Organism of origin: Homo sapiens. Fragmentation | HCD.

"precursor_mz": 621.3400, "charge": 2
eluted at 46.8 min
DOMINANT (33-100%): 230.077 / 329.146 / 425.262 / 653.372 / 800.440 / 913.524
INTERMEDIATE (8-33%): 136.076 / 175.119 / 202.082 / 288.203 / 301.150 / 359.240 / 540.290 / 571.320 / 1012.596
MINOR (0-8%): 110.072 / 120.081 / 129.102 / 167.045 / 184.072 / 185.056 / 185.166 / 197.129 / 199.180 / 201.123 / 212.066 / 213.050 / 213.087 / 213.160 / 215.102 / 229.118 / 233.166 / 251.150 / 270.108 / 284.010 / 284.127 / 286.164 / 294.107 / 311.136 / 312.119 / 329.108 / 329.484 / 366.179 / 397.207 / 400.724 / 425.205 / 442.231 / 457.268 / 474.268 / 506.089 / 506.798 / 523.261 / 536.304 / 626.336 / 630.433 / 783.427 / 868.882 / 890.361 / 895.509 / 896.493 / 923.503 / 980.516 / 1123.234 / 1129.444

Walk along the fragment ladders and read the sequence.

Precursor neutral mass is 1240.665 Da (m/z 621.3400, charge state 2+).

In the y series, reading runs from the C-terminus and begins at water plus a proton (19.018):
y1 175.119: +156.101 = R
y2 288.203: +113.084 = L/I
y3 425.262: +137.059 = H
y4 540.290: +115.028 = D
y5 653.372: +113.082 = L/I
y6 800.440: +147.068 = F
y7 913.524: +113.084 = L/I
y8 1012.596: +99.072 = V
What is left from the last y ion to MH+: 229.08 = possibly D + N

b ladder (N-terminus first), start = proton (1.007):
b2 230.077: +229.070 = possibly D + N
b3 329.146: +99.069 = V
b4 442.231: +113.085 = L/I

What the steps support is [229.070 Da]VLFLDHLR; they leave the rest open. Each L may be isoleucine.

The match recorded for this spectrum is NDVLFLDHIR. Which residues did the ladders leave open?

ND weighs 229.070, for the gap of 229.070.
The peptide's calculated mass is 1240.656 Da.

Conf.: fairly confident
Ions assigned: 110.072 imm(H), 120.081 imm(F), 175.119 y1, 185.166 int. VL-CO, 201.123 int. LD-CO, 202.082 a2, 212.066 b2-H2O, 213.050 b2-NH3, 213.160 int. VL, 215.102 int. DV, 229.118 int. LD, 230.077 b2, 251.150 int. HI, 288.203 y2, 301.150 a3, 311.136 b3-H2O, 312.119 b3-NH3, 329.146 b3, 366.179 int. LDH, 400.724 y6 2+, 425.205 b4-NH3, 425.262 y3, 442.231 b4, 457.268 y7 2+, 506.798 y8 2+, 523.261 y4-NH3, 540.290 y4, 653.372 y5, 800.440 y6, 895.509 y7-H2O, 896.493 y7-NH3, 913.524 y7, 1012.596 y8